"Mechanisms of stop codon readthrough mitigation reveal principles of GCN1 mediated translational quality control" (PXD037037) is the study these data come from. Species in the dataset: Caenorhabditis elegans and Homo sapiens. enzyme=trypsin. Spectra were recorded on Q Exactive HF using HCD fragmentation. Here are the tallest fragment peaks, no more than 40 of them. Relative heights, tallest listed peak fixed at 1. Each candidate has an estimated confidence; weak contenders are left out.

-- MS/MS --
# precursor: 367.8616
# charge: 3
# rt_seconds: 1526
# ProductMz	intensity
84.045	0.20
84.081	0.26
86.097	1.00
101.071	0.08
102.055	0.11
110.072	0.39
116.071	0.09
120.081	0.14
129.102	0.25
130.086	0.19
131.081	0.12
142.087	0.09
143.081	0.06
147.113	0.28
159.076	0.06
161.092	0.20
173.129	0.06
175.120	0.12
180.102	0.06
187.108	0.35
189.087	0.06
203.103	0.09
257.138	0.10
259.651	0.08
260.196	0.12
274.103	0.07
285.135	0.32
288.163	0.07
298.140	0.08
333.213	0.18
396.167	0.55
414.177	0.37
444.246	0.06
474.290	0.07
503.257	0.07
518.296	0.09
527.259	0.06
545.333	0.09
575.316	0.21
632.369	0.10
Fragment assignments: 147.113 y1; 333.213 y2; 518.296 y4; 259.651 y4++; 575.316 y5; 288.163 y5++; 285.135 b2; 414.177 b3; 527.259 b4; 129.102 y1-H2O; 130.086 y1-NH3; 444.246 y3-NH3; 396.167 b3-H2O; 257.138 a2; 84.045 imm E-H2O; 84.081 imm K-NH3; 86.097 imm L/I; 101.071 imm Q; 102.055 imm E; 110.072 imm H; 120.081 imm F
Best candidate: HFELGGQK(cm)K [more likely than not, 75%]